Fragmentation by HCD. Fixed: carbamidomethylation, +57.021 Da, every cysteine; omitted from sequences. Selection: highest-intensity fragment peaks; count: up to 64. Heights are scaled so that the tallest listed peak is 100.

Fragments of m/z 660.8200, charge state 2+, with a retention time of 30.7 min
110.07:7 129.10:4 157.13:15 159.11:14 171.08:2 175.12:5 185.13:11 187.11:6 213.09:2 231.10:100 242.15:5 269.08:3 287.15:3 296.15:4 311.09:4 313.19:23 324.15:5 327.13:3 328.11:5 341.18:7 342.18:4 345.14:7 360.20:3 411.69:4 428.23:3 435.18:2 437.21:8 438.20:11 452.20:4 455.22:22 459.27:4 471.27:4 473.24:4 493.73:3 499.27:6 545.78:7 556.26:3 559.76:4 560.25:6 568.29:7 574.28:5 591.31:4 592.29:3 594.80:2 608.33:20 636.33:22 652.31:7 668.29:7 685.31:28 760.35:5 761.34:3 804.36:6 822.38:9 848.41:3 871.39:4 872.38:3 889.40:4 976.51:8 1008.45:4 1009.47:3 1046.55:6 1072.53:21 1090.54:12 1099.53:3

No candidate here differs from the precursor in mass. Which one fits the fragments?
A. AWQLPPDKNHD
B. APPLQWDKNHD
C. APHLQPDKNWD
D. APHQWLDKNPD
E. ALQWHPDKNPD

E: ALQWHPDKNPD.

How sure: almost certain
Assigned peaks: 231.10 y2, 345.14 y3, 473.24 y4, 685.31 y6, 822.38 y7, 411.69 y7^2, 1008.45 y8, 185.13 b2, 313.19 b3, 499.27 b4, 636.33 b5, 848.41 b7, 976.51 b8, 1090.54 b9, 545.78 b9^2, 213.09 y2-18, 327.13 y3-18, 328.11 y3-17, 455.22 y4-18, 668.29 y6-17, 804.36 y7-18, 559.76 y9-18^2, 560.25 y9-17^2, 1072.53 b9-18, 157.13 a2, 471.27 a4, 608.33 a5, 652.31 precursor-17^2, 242.15 internal LQ, 296.15 internal WH-28, 324.15 internal WH, 341.18 internal PDK, 428.23 internal LQW, 452.20 internal QWH, 110.07 imm. H